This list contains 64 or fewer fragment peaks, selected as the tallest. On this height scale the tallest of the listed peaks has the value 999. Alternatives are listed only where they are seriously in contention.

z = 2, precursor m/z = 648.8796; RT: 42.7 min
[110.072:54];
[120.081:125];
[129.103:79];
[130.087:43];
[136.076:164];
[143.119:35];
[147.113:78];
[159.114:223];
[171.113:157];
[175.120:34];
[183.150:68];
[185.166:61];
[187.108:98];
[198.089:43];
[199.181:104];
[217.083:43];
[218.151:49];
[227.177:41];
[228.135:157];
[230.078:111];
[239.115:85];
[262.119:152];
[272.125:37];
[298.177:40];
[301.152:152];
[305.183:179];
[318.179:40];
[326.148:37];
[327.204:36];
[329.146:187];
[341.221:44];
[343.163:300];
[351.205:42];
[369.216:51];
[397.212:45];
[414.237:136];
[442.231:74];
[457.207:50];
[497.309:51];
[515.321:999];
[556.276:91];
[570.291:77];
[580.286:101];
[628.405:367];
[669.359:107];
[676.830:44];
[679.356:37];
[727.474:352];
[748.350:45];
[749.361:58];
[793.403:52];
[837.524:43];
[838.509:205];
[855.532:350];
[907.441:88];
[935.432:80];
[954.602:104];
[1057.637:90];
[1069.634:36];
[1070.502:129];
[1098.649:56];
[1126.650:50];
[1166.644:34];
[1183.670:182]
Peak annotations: 147.11 (y1 +K) | 218.15 (y2 +A) | 305.18 (y3 +S) | 515.32 (y5 +PI) | 628.41 (y6 +I) | 727.47 (y7 +V) | 855.53 (y8 +Q) | 954.60 (y9 +V) | 1069.63 (y10 +D) | 1126.65 (y11 +G) | 1183.67 (y12 +G) | 171.11 (b2 +IG) | 228.14 (b3 +G) | 343.16 (b4 +D) | 442.23 (b5 +V) | 570.29 (b6 +Q) | 669.36 (b7 +V) | 129.10 (y1-H2O) | 130.09 (y1-NH3) | 497.31 (y5-H2O) | 837.52 (y8-H2O) | 838.51 (y8-NH3) | 1166.64 (y12-NH3) | 143.12 (a2) | 414.24 (a5) | 230.08 (GGD internal) | 272.13 (GDV internal) | 298.18 (PIS internal) | 327.20 (VQV internal) | 329.15 (GGDV internal) | 341.22 (QVI internal) | 369.22 (PISA internal)
Match: IGGDVQVIPISAK, probability 99%
Modified residues: none; Formula: C58H101N15O18; Calculated monoisotopic mass: 1295.7449 Da; Error: -0.2 ppm; Share of listed intensity explained: 65%; Source protein: Translation initiation factor IF-2, mitochondrial (IFM1, P25038); Organism: Saccharomyces cerevisiae; Measured neutral mass: 1295.745 Da

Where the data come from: This one is from Saccharomyces cerevisiae. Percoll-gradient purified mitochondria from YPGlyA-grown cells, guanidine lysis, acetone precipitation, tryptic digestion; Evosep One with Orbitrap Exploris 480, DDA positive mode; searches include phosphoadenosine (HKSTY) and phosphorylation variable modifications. Sample conditions: material: mitochondria; method: Orbitrap Exploris 480, DDA positive mode. Proteolysis: trypsin.